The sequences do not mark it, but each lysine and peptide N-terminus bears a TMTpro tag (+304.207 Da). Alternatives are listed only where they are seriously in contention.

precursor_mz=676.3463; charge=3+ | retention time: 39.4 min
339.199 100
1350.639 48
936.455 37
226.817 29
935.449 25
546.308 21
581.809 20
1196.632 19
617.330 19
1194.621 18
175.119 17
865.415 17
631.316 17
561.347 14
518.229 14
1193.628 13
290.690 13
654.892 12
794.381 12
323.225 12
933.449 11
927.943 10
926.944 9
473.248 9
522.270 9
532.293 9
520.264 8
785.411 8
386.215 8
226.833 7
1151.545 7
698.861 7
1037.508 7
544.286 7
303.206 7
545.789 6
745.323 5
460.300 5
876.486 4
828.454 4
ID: RTDAQNTAAYIGNGDR, 99%
Precursor error: +0.9 ppm | Share of listed intensity explained: 52% | Cleavages seen: 9 of 15 | Residues whose order the peaks leave open: R1-D3, A4-Q5, G12-D15
Matched peaks:
339.199 100 "b3++"
1350.639 48 "y13"
936.455 37 "y9"
226.817 29 "unassigned"
935.449 25 "unassigned"
546.308 21 "unassigned"
581.809 20 "b8++"
1196.632 19 "unassigned"
617.330 19 "b9++"
1194.621 18 "unassigned"
175.119 17 "y1"
865.415 17 "y8"
631.316 17 "y6"
561.347 14 "unassigned"
518.229 14 "y5"
1193.628 13 "unassigned"
290.690 13 "unassigned"
654.892 12 "unassigned"
794.381 12 "y7"
323.225 12 "unassigned"
933.449 11 "unassigned"
927.943 10 "unassigned"
926.944 9 "unassigned"
473.248 9 "unassigned"
522.270 9 "unassigned"
532.293 9 "unassigned"
520.264 8 "unassigned"
785.411 8 "unassigned"
386.215 8 "unassigned"
226.833 7 "unassigned"
1151.545 7 "y11"
698.861 7 "b10++"
1037.508 7 "y10"
544.286 7 "unassigned"
303.206 7 "unassigned"
545.789 6 "unassigned"
745.323 5 "unassigned"
460.300 5 "unassigned"
876.486 4 "b5"
828.454 4 "unassigned"

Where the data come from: The proteins were cleaved with trypsin. MS/MS acquired on Orbitrap Fusion Lumos.